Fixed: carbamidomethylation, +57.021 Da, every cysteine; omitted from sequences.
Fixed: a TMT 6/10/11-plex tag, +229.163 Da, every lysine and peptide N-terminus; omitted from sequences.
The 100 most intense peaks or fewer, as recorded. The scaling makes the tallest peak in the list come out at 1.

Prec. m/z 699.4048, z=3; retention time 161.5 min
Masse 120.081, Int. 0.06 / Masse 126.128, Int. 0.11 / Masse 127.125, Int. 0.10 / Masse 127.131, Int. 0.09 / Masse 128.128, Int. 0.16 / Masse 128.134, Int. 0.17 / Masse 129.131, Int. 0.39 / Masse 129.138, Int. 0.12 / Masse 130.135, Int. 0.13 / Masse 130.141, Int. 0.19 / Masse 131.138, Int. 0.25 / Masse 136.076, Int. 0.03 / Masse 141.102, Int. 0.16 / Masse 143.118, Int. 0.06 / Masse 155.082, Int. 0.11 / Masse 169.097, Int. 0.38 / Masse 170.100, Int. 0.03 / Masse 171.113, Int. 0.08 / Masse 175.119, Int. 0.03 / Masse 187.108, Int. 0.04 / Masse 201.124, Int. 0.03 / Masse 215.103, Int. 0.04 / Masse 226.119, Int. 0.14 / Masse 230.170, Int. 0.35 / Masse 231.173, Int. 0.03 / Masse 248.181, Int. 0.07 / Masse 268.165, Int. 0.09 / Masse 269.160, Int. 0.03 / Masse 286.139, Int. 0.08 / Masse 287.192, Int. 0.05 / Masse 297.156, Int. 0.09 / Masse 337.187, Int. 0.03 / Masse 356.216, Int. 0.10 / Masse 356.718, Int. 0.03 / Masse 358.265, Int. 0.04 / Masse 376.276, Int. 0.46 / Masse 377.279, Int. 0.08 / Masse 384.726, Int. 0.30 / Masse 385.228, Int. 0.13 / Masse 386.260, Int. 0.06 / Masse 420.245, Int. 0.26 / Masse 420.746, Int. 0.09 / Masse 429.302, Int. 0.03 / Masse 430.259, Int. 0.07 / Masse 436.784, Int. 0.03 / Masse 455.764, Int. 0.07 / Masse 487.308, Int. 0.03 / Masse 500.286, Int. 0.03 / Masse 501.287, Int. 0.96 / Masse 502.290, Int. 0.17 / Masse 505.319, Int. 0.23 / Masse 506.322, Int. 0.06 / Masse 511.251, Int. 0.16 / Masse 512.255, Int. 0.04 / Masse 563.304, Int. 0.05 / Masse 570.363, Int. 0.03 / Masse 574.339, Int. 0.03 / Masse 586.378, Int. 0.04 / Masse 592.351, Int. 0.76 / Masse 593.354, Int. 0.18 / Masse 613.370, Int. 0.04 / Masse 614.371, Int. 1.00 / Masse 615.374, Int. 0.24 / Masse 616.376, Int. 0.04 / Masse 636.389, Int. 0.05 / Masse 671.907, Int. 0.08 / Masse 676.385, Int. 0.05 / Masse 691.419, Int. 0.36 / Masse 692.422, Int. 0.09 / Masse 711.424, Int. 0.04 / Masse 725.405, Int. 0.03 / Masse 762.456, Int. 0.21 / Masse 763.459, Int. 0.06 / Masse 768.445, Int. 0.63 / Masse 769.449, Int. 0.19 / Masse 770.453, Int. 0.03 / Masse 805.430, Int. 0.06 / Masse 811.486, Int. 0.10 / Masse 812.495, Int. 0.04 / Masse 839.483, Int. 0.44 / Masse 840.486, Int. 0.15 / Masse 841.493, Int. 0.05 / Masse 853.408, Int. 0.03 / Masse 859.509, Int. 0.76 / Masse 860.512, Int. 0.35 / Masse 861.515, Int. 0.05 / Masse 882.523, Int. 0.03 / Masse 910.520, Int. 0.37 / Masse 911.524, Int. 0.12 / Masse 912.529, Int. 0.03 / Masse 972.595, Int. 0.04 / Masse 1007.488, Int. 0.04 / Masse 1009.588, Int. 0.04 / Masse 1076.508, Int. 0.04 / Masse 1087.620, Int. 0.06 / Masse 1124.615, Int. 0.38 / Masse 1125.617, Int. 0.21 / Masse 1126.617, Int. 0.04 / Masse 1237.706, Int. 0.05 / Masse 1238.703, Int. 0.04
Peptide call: GVN(+0.98)LPGAAVDLPAVSEK
Confidence: very high, 99%
Other possibilities: none in contention
Elemental formula: C88[13C]8H160N20[15N]2O29
Calculated monoisotopic mass: 2095.1931 Da
Mass error: -0.2 ppm
Matched intensity: 88%
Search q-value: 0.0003
From protein: Pyruvate kinase PKM (PKM, P14618)
Organism: Homo sapiens
Neutral mass: 2095.193 Da
Stretches of unproven order: none
Ions assigned:
| m/z | ion |
|---|---|
| 126.128 | reporter ion |
| 127.125 | reporter ion |
| 127.131 | reporter ion |
| 128.128 | reporter ion |
| 128.134 | reporter ion |
| 129.131 | reporter ion |
| 129.138 | reporter ion |
| 130.135 | reporter ion |
| 130.141 | reporter ion |
| 131.138 | reporter ion |
| 141.102 | int. PA-CO |
| 143.118 | int. AV-CO |
| 155.082 | int. PG |
| 169.097 | int. PA |
| 170.100 | int. PA M+1 |
| 171.113 | int. AV |
| 187.108 | int. VS |
| 215.103 | int. VN(+0.98) |
| 226.119 | int. PGA |
| 230.170 | intact tag |
| 231.173 | intact tag M+1 |
| 268.165 | int. LPG |
| 286.139 | int. AVD |
| 287.192 | b1 |
| 297.156 | int. PGAA |
| 358.265 | a2 |
| 376.276 | y1 |
| 377.279 | y1 M+1 |
| 386.260 | b2 |
| 430.259 | y6 2+ |
| 487.308 | y2-H2O |
| 501.287 | b3 |
| 502.290 | b3 M+1 |
| 505.319 | y2 |
| 506.322 | y2 M+1 |
| 511.251 | int. PGAAVD |
| 512.255 | int. PGAAVD M+1 |
| 574.339 | y3-H2O |
| 586.378 | a4 |
| 592.351 | y3 |
| 593.354 | y3 M+1 |
| 614.371 | b4 |
| 615.374 | b4 M+1 |
| 616.376 | b4 M+2 |
| 691.419 | y4 |
| 692.422 | y4 M+1 |
| 711.424 | b5 |
| 762.456 | y5 |
| 763.459 | y5 M+1 |
| 768.445 | b6 |
| 769.449 | b6 M+1 |
| 770.453 | b6 M+2 |
| 811.486 | a7 |
| 812.495 | a7 M+1 |
| 839.483 | b7 |
| 840.486 | b7 M+1 |
| 841.493 | b7 M+2 |
| 859.509 | y6 |
| 860.512 | y6 M+1 |
| 861.515 | y6 M+2 |
| 882.523 | a8 |
| 910.520 | b8 |
| 911.524 | b8 M+1 |
| 912.529 | b8 M+2 |
| 972.595 | y7 |
| 1009.588 | b9 |
| 1087.620 | y8 |
| 1124.615 | b10 |
| 1125.617 | b10 M+1 |
| 1126.617 | b10 M+2 |
| 1237.706 | b11 |
| 1238.703 | b11 M+1 |

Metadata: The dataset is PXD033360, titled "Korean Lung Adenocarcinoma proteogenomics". The material is from Homo sapiens. Sample conditions: material: lung tissue; clinical group: never-smoker lung adenocarcinoma without EGFR or ALK alteration; extract: tryptic peptides, high-pH reversed-phase fraction, global proteome; fraction: 14. The protease here was trypsin. The measurements used Q Exactive as the mass spectrometer and HCD for fragmentation.